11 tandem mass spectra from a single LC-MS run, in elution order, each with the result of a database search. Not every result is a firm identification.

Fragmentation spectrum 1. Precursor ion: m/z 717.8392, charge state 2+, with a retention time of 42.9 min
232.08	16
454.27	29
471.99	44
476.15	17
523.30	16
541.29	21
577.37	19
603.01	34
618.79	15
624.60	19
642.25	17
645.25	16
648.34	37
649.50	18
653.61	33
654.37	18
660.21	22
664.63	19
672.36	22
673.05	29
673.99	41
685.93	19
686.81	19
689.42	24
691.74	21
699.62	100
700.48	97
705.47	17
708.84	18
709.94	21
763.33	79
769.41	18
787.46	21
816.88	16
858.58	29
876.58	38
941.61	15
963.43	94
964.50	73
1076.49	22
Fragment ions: 232.08 (y2+), 476.15 (y4+), 577.37 (y5+), 648.34 (y6+), 763.33 (y7+), 876.58 (y8+), 963.43 (y9+), 1076.49 (y10+), 689.42 (y13++), 471.99 (b5+), 672.36 (b7+), 787.46 (b8+), 858.58 (b9+), 454.27 (b5-H2O+), 541.29 (b6-H2O+), 769.41 (b8-H2O+), 941.61 (b10-H2O+), 708.84 (p-H2O++), 649.50 (y6+ iso1), 964.50 (y9+ iso1)
Top candidate: GATEISLDATEDGR
Assignment confidence: 0.99
Molecular formula: C57H95N17O26
Error: +0.3 ppm
Explained intensity: 52%
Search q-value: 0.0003
Taxon: Butyrivibrio fibrisolvens

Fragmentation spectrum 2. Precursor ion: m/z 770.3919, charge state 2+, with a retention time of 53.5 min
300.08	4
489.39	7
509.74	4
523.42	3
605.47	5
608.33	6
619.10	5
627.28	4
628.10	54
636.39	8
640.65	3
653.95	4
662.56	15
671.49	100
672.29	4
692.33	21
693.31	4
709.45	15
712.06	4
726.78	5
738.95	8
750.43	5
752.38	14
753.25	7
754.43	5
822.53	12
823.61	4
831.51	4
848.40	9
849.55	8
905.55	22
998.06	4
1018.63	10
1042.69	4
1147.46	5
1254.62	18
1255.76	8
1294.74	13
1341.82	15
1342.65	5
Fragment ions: 489.39 (y4+), 709.45 (y6+), 822.53 (y7+), 1042.69 (y9+), 1254.62 (y11+), 628.10 (y11++), 1341.82 (y12+), 671.49 (y12++), 831.51 (b8+), 692.33 (y6-NH3+), 662.56 (y12-H2O++), 712.06 (y13-H2O++), 693.31 (y6-NH3+ iso1), 823.61 (y7+ iso1), 1255.76 (y11+ iso1), 1342.65 (y12+ iso1)
Top candidate: VVSPDGYIGYVENK
Assignment confidence: 0.90
Molecular formula: C70H106N16O23
Error: +4.9 ppm
Explained intensity: 64%
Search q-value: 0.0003
Taxon: Butyrivibrio fibrisolvens

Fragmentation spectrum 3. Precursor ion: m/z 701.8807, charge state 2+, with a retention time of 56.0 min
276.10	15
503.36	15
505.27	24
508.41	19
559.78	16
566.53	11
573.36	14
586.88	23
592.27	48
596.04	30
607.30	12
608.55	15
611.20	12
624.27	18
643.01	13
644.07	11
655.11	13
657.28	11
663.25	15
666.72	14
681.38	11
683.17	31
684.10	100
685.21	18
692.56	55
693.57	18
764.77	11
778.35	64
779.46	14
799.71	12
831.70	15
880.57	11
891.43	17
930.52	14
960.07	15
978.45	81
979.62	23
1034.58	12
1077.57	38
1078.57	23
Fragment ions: 276.10 (y2+), 505.27 (y4+), 592.27 (y5+), 663.25 (y6+), 778.35 (y7+), 891.43 (y8+), 978.45 (y9+), 1077.57 (y10+), 596.04 (y11++), 880.57 (b9-H2O+), 692.56 (p-H2O++), 779.46 (y7+ iso1), 979.62 (y9+ iso1), 1078.57 (y10+ iso1)
Top candidate: LVIVSLDASDNTR
Assignment confidence: 0.99
Molecular formula: C59H103N17O22
Error: +0.3 ppm
Explained intensity: 49%
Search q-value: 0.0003
Taxon: Butyrivibrio fibrisolvens

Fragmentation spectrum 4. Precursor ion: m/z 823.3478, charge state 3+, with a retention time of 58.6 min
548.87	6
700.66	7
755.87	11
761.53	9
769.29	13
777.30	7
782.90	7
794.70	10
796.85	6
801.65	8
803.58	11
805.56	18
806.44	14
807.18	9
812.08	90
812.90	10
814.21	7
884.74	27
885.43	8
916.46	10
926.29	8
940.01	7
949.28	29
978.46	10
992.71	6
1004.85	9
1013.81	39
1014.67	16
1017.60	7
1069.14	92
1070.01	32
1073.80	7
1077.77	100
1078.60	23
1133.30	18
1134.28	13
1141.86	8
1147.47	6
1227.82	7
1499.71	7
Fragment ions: 916.46 (y7+), 769.29 (y13++), 949.28 (y16++), 1013.81 (y17++), 1077.77 (y18++), 1141.86 (y19++), 761.53 (y19+++), 777.30 (b13++), 940.01 (y16-H2O++), 884.74 (y15++ or b15++)
Top candidate: WQQEEDDANEAHVSEYGWFK
Assignment confidence: 0.90
Molecular formula: C110H146N28O38
Error: -5.6 ppm
Explained intensity: 34%
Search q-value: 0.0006
Taxon: Butyrivibrio fibrisolvens

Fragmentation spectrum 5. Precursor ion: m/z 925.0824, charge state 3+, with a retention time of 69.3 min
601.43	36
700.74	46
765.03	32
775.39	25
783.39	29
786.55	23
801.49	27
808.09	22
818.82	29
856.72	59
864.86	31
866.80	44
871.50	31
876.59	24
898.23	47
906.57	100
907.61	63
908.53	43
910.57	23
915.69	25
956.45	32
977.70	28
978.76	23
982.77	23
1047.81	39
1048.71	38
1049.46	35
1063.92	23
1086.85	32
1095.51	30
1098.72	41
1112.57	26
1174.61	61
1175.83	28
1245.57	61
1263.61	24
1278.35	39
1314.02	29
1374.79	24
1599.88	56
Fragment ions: 1174.61 (y11+), 1245.57 (y12+), 1374.79 (y13+), 601.43 (b6+), 801.49 (b8+), 700.74 (b14++), 765.03 (b15++), 1599.88 (b16+), 1112.57 (b22++), 1278.35 (b25++), 1314.02 (b26++), 783.39 (b8-H2O+)
Top candidate: MADAVIEANQGAEVEAPVAEEVSEDAE
Assignment confidence: 0.90
Molecular formula: C114H181N29O49S
Error: -1.1 ppm
Explained intensity: 32%
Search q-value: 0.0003
Taxon: Butyrivibrio fibrisolvens

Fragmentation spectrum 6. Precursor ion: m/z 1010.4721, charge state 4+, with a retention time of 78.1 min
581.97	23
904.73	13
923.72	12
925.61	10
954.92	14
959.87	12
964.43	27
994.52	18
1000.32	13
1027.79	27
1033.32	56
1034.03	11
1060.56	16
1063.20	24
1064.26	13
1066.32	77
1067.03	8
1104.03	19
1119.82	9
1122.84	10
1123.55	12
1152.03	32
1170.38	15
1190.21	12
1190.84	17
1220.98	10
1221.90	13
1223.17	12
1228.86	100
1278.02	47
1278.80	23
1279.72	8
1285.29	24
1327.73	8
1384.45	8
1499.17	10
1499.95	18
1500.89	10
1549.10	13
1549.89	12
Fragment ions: 581.97 (y9++), 904.73 (y14++), 1119.82 (y18++), 1170.38 (y19++), 1220.98 (y20++), 1278.02 (y21++), 1384.45 (y23++), 1499.17 (y25++), 1549.10 (y26++), 1122.84 (y29+++), 1152.03 (y30+++), 1190.21 (y31+++), 1285.29 (y34+++), 1067.03 (b21++), 925.61 (b10-H2O+)
Top candidate: SVGIDDSGLVVDDNVNTTLAFVHTYEDGDRDFSFYR
Assignment confidence: 0.90
Molecular formula: C177H260N46O63
Error: +0.9 ppm
Explained intensity: 30%
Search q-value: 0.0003
Taxon: Butyrivibrio fibrisolvens

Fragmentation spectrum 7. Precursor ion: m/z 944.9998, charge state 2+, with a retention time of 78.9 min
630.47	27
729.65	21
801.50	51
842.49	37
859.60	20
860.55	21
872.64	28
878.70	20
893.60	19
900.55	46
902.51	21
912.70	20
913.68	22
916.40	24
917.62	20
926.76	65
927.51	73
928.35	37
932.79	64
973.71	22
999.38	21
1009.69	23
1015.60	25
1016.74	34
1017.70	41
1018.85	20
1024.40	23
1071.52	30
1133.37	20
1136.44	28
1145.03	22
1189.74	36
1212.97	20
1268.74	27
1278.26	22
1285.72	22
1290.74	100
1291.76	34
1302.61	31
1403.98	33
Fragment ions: 630.47 (y6+), 729.65 (y7+), 842.49 (y8+), 973.71 (y9+), 1189.74 (y11+), 1290.74 (y12+), 1403.98 (y13+), 801.50 (b8+), 916.40 (b9+), 1291.76 (y12+ iso1)
Top candidate: EGADLITTDMLVGEIIAK
Assignment confidence: 0.90
Molecular formula: C82H141N19O29S
Error: -0.7 ppm
Explained intensity: 30%
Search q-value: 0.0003
Taxon: Butyrivibrio fibrisolvens

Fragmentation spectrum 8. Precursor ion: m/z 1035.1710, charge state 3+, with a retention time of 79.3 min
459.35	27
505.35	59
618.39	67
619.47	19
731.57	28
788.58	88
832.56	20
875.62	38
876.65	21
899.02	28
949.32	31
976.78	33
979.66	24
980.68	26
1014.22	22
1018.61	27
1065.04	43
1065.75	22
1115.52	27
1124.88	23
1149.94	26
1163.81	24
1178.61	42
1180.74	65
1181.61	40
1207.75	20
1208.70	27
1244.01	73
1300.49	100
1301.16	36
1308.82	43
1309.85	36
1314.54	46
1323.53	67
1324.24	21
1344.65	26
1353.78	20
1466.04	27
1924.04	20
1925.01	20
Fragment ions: 505.35 (y4+), 618.39 (y5+), 731.57 (y6+), 788.58 (y7+), 875.62 (y8+), 976.78 (y9+), 1180.74 (y11+), 949.32 (y17++), 1323.53 (y23++), 459.35 (b4+), 979.66 (b8+), 1207.75 (b10+), 1308.82 (b11+), 1924.04 (b16+), 1115.52 (b19++), 1244.01 (b22++), 1300.49 (b23++), 1149.94 (b20-H2O++), 832.56 (b7+ or b14++), 619.47 (y5+ iso1), 876.65 (y8+ iso1), 1181.61 (y11+ iso1), 1309.85 (b11+ iso1), 1925.01 (b16+ iso1)
Top candidate: M[Oxidation]IVVPEFM[Oxidation]VETPEEFIGFTSGIISQDR
Assignment confidence: 0.90
Molecular formula: C139H215N31O45S2
Error: -0.6 ppm
Explained intensity: 68%
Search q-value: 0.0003
Taxon: Butyrivibrio fibrisolvens

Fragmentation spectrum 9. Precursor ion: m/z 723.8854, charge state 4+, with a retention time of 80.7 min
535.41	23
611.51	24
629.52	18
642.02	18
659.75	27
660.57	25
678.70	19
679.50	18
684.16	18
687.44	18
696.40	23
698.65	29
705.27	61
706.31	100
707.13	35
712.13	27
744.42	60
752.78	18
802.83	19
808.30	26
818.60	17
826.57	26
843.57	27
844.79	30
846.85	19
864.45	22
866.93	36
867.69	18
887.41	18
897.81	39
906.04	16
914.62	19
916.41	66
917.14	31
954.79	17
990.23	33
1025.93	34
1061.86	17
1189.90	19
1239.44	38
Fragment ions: 629.52 (y5+), 744.42 (y6+), 843.57 (y7+), 914.62 (y8+), 1061.86 (y9+), 866.93 (b16++), 990.23 (b18++), 1025.93 (b19++), 1239.44 (b23++), 611.51 (y5-H2O+), 826.57 (y7-NH3+), 1189.90 (b22++ or b12+)
Top candidate: AGLLDVIHAEGIEWIDVFAVDNVLQR
Assignment confidence: 0.90
Molecular formula: C132H206N34O39
Error: -2.0 ppm
Explained intensity: 31%
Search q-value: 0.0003
Taxon: Butyrivibrio fibrisolvens

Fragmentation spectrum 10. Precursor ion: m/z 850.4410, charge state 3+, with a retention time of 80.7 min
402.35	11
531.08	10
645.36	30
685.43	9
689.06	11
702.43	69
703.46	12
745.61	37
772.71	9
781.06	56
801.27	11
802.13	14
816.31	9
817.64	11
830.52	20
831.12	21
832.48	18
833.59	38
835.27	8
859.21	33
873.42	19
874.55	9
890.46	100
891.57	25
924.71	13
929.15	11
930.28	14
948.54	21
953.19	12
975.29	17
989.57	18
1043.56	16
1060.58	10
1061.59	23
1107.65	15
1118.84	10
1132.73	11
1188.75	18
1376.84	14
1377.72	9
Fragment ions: 402.35 (y3+), 645.36 (y5+), 702.43 (y6+), 833.59 (y7+), 890.46 (y8+), 989.57 (y9+), 1060.58 (y10+), 801.27 (y15++), 1118.84 (y20++), 948.54 (b8+), 1061.59 (b9+), 1132.73 (b10+), 1376.84 (b12+), 689.06 (b12++), 745.61 (b13++), 781.06 (b14++), 830.52 (b15++), 859.21 (b16++), 924.71 (b17++), 953.19 (b18++), 685.43 (y6-NH3+), 873.42 (y8-NH3+), 1043.56 (y10-NH3+ or b9-H2O+), 703.46 (y6+ iso1), 874.55 (y8-NH3+ iso1), 891.57 (y8+ iso1), 1377.72 (b12+ iso1)
Top candidate: LSIYNMLLLADEIAVGMGNENLR
Assignment confidence: 0.99
Molecular formula: C111H185N29O35S2
Error: -0.7 ppm
Explained intensity: 79%
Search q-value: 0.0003
Taxon: Butyrivibrio fibrisolvens

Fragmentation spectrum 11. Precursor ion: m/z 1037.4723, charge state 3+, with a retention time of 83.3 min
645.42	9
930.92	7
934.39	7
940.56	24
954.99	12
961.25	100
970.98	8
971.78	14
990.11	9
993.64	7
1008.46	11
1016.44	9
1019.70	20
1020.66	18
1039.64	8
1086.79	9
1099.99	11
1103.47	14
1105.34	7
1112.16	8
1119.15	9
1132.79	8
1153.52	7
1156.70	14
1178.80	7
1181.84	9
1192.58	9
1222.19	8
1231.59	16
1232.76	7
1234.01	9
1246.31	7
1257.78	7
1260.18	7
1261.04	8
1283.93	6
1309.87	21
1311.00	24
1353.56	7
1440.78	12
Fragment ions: 971.78 (y8+), 990.11 (y16++), 1039.64 (y17++), 1153.52 (y19++), 1132.79 (b10+), 1231.59 (b11+), 1246.31 (b21++), 1105.34 (b19-H2O++), 1232.76 (b11+ iso1)
Top candidate: VADDLYEVQVVSWYDNENSYTSQMVR
Assignment confidence: 0.60

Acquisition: Seven gut bacterial species were grown in YCFA medium with wheat straw fiber or fructose as single cultures, pairwise cultures and four-member consortia to test how community partners reshape each species' proteome. Cell pellets and culture supernatants were profiled by GeLC-MS/MS or fractionated shotgun proteomics. The digest was prepared with trypsin. Fragmentation method: CID. Fragment masses are of low resolution, good to about 0.5 m/z.